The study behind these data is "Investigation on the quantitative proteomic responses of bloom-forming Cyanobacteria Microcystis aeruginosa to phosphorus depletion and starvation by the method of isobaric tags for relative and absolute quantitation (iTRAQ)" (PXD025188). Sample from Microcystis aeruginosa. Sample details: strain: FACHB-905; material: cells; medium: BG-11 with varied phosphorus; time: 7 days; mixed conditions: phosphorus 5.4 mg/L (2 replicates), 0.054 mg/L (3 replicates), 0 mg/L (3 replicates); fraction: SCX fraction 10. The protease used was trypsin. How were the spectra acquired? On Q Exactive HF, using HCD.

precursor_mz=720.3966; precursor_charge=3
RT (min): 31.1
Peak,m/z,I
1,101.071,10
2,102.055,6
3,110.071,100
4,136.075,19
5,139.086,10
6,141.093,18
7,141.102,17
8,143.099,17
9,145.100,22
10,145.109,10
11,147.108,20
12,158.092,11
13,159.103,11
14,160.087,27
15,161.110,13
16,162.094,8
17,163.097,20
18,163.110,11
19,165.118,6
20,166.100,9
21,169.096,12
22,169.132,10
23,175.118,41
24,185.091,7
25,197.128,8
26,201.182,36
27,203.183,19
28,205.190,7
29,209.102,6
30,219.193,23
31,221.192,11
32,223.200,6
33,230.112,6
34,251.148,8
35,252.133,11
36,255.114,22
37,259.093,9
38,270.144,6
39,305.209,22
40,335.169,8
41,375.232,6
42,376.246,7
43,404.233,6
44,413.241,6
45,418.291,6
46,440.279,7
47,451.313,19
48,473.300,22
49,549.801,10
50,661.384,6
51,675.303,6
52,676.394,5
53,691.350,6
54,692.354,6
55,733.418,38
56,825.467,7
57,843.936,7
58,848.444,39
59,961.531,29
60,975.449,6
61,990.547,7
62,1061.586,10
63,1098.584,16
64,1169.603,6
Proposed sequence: (+304.21)-PAPATTFAHLDGTTVLSR - 99%
Modified residues: an iTRAQ 8-plex tag on the N-terminus
Molecular formula: C89[13C]7H155N26[15N]O29
Theoretical neutral mass: 2158.1689 Da
Intensity explained: 42%
Backbone bonds with an ion: 9 of 17
Neutral mass: 2158.168 Da
Termini: one end was not made by the enzyme
Residues the ladder does not order: P1-A2, P3-F7, T13-V15, L16-S17
Peak assignments:
110.07,immonium H
175.12,y1
848.44,y8
733.42,y7
961.53,y9
305.21,intact tag
473.30,b2
1098.58,y10
158.09,y1-NH3
252.13,int(PAT-H2O)
1061.59,b8
549.80,y10++
990.55,b7
825.47,b6-H2O
843.94,y16++
270.14,int(PAT)
375.23,y3
676.39,y6